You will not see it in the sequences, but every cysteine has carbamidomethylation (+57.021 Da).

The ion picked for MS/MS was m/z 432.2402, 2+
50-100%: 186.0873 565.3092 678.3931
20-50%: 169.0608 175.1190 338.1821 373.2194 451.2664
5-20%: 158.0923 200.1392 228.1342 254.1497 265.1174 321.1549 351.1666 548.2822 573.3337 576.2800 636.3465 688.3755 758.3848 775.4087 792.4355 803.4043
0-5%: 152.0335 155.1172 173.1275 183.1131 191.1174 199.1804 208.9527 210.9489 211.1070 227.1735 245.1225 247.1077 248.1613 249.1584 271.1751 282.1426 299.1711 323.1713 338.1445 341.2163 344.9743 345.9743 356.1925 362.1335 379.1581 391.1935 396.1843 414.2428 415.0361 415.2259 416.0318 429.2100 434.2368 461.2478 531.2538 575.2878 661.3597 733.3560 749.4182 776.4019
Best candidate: ANINLYR, 0.99
PTMs: none | Monoisotopic mass: 862.4661 Da | Precursor error: -0.3 ppm | Explained intensity: 67% | Bond coverage: 6 of 6 | Taxon: Aquifex aeolicus | Neutral mass: 862.466 Da | Order not shown by the fragments: none
Fragment assignments:
ion	m/z
y4	565.3092
y5	678.3931
b2	186.0873
y3	451.2664
y1	175.1190
b2-NH3	169.0608
y2	338.1821
y4-NH3	548.2822
int. NI-CO	200.1392
a2	158.0923
int. NI	228.1342
y6	792.4355
y2-NH3	321.1549
y6-NH3	775.4087
b3	299.1711
b4-NH3	396.1843
b3-NH3	282.1426
y3-NH3	434.2368
int. INL	341.2163
a3	271.1751

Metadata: The sample under study is from Aquifex aeolicus. The sample: strain: VF5; material: cells; medium: SME mineral medium with thiosulfate under H2/CO2; time: late exponential phase; extract: total protein extract (5% SDS), S-Trap digestion. Protein digestion was performed with trypsin. Setup: Q Exactive, HCD.